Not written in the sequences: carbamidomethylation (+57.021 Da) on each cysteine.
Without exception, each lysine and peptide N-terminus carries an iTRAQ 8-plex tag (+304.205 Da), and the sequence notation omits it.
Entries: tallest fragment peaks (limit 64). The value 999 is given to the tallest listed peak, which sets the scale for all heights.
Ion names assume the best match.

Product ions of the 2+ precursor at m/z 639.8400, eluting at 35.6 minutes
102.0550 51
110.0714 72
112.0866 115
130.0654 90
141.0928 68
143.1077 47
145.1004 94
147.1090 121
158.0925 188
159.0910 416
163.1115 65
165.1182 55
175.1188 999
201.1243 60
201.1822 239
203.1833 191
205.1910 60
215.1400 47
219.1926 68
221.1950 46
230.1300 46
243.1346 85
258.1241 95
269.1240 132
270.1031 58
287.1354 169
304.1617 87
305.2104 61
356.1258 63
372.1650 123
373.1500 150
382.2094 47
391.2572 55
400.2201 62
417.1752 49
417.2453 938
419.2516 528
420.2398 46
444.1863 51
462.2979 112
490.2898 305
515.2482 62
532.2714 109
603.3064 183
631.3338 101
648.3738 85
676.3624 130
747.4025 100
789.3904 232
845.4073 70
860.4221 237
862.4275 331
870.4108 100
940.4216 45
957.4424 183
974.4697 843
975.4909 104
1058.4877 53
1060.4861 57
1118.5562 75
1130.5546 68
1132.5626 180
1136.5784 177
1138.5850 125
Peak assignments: 175.1188 y1 +R | 304.1617 y2 +E | 417.2453 y3 +I | 532.2714 y4 +D | 603.3064 y5 +A | 789.3904 y6 +W | 860.4221 y7 +A | 419.2516 b1 +N | 490.2898 b2 +A | 676.3624 b3 +W | 747.4025 b4 +A | 862.4275 b5 +D | 158.0925 y1-NH3 | 287.1354 y2-NH3 | 400.2201 y3-NH3 | 515.2482 y4-NH3 | 258.1241 y4-NH3++ | 845.4073 b5-NH3 | 391.2572 a1 | 462.2979 a2 | 648.3738 a3 | 631.3338 precursor-NH3++ | 215.1400 int. IE-CO | 243.1346 int. IE | 373.1500 int. WAD | 444.1863 int. AWAD | 102.0550 E immonium | 112.0866 R-NH3 immonium | 159.0910 W immonium | 305.2104 cleaved tag
Proposed sequence: NAWADIER
Confidence: 0.99
Modified residues: only the fixed ones
Elemental formula: C49[13C]7H87N16[15N]O17
Calculated monoisotopic mass: 1277.6671 Da
Mass error: -1.3 ppm
Backbone bonds with an ion: 7 of 7
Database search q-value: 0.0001
Neutral mass: 1277.665 Da

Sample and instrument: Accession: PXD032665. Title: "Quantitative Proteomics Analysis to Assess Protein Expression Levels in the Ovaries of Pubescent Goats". Species sampled: Capra hircus. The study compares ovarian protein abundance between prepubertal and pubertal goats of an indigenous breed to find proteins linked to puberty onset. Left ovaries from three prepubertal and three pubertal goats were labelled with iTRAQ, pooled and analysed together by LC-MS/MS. Sample conditions: strain: Anhui white goat; material: ovary; itraq mix: prepubertal and pubertal ovaries. Digestion of the proteins employed trypsin. Instrument | Q Exactive HF.